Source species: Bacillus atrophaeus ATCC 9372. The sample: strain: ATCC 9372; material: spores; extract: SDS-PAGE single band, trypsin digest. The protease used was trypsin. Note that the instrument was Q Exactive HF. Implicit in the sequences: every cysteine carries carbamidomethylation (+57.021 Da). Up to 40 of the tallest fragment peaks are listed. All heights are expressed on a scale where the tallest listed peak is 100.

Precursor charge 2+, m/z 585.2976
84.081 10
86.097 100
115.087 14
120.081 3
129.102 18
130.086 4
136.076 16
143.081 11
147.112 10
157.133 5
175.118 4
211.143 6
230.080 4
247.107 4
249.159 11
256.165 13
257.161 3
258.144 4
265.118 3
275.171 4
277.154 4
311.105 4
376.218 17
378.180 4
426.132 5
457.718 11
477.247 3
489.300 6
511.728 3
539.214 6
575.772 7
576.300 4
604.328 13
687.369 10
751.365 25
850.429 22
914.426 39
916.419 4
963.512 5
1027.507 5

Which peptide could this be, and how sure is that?
AAIYM(+15.99)DITQK [firm]

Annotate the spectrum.
84.081 = immonium K-NH3 | 86.097 = immonium L/I | 115.087 = a(2) | 129.102 = y(1)-H2O | 130.086 = y(1)-NH3 | 136.076 = immonium Y | 143.081 = b(2) | 147.112 = y(1) | 249.159 = internal IY-CO | 256.165 = b(3) | 257.161 = y(2)-H2O | 258.144 = y(2)-NH3 | 275.171 = y(2) | 277.154 = internal IY | 311.105 = internal YM(+15.99) | 376.218 = y(3) | 426.132 = internal YM(+15.99)D | 457.718 = y(7)^2 | 489.300 = y(4) | 539.214 = internal IYM(+15.99)D | 604.328 = y(5) | 687.369 = y(6)-CH4SO | 751.365 = y(6) | 850.429 = y(7)-CH4SO | 914.426 = y(7) | 963.512 = y(8)-CH4SO | 1027.507 = y(8)

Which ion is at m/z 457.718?
Peak at m/z 457.718, assigned y(7)^2: the last 7 residues (YMDITQK), charge 2+.